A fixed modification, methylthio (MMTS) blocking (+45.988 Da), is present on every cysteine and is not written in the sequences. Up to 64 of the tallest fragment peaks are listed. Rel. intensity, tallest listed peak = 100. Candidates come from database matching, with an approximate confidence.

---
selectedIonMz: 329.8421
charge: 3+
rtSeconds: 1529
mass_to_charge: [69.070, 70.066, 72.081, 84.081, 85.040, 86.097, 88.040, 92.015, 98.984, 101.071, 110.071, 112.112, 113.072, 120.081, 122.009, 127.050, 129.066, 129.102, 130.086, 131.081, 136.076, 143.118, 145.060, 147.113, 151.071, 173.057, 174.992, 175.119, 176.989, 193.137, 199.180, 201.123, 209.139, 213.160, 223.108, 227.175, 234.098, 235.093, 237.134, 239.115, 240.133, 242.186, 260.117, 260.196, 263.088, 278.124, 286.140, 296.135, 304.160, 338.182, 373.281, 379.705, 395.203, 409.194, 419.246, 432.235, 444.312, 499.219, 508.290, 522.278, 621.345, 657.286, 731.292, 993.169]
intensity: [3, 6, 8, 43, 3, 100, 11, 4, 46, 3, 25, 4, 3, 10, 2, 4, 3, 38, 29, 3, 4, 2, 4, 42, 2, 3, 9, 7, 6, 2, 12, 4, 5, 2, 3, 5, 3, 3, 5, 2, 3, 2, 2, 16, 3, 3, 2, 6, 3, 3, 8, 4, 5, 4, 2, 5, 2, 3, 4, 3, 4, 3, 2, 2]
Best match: AGTHVLCIK [firm]
Elemental formula: C42H74N12O11S2
Mass error: +0.3 ppm
Explained intensity: 64%
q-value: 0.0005
Protein: Pyruvate carboxylase, mitochondrial isoform X1 (LOC103506729, A0A3Q0IMQ9)
Residues: 751-759
Protein's organism: Diaphorina citri
Observed mass: 986.504 Da
Residues whose order the peaks leave open: A1-G2
Annotated peaks:
mz,ion
147.113,y1
260.196,y2
409.194,y3
522.278,y4
621.345,y5
379.705,y6^2
129.066,b2
129.102,y1-H2O
130.086,y1-NH3
242.186,y2-H2O
101.071,a2
209.139,int. HV-CO
213.160,int. VL
235.093,int. LC-CO
237.134,int. HV
239.115,int. TH
263.088,int. LC
278.124,int. GTH-H2O
296.135,int. GTH
338.182,int. THV
395.203,int. GTHV
499.219,int. HVLC
72.081,imm. V
84.081,imm. K-NH3
86.097,imm. L/I
110.071,imm. H

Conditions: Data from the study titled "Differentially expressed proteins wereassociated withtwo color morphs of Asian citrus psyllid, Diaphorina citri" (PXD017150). The biological source of the sample is Diaphorina citri. The study compares protein profiles of blue and non-blue (gray and yellow) color morphs of the Asian citrus psyllid, which differ in flight capacity and in how efficiently they transmit the Huanglongbing-associated bacterium. It also asks how infection with that bacterium changes the abundance of immunity-related proteins in each morph. Digestion of the proteins employed trypsin. These spectra were measured on Q Exactive.